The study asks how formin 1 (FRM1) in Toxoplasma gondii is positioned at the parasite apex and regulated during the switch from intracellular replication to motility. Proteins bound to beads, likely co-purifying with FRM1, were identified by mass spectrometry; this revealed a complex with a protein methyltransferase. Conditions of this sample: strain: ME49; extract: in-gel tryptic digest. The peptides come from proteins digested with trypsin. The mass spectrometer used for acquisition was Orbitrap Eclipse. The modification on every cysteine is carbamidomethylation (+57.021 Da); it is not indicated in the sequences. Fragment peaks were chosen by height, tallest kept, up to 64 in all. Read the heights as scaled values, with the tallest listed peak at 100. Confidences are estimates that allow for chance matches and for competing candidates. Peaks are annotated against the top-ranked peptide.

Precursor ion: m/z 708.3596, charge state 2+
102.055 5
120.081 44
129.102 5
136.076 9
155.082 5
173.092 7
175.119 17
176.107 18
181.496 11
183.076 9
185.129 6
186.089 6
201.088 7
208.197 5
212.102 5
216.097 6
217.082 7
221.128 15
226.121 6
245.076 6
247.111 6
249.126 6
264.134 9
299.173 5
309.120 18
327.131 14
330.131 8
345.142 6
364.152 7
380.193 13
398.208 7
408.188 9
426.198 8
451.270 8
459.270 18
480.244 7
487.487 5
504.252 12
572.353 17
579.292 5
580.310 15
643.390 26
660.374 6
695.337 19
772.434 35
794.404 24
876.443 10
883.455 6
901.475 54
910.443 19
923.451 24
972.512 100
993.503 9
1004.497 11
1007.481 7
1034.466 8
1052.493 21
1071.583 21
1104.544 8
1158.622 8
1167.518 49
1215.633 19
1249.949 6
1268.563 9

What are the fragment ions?
175.12,y1+ +R
459.27,y4+ +GNI
572.35,y5+ +L
643.39,y6+ +A
772.43,y7+ +E
901.48,y8+ +E
972.51,y9+ +A
1071.58,y10+ +V
1158.62,y11+ +S
1215.63,y12+ +G
201.09,b2+ +EA
345.14,b4+ +GS
183.08,b2-H2O+
327.13,b4-H2O+
426.20,b5-H2O+
102.06,a1+
173.09,a2+
185.13,int AL
216.10,int AGS
330.13,int AEE

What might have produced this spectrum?
1) EAGSVAEEALGNIR (confidence 99%)

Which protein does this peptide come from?
ATP-binding cassette transporter ABC.B1 (ABCB1, A0A125YSH6), residues 226 to 239.

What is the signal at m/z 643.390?
Identity of m/z 643.390: y6+ - the last 6 residues (ALGNIR), charge 1+.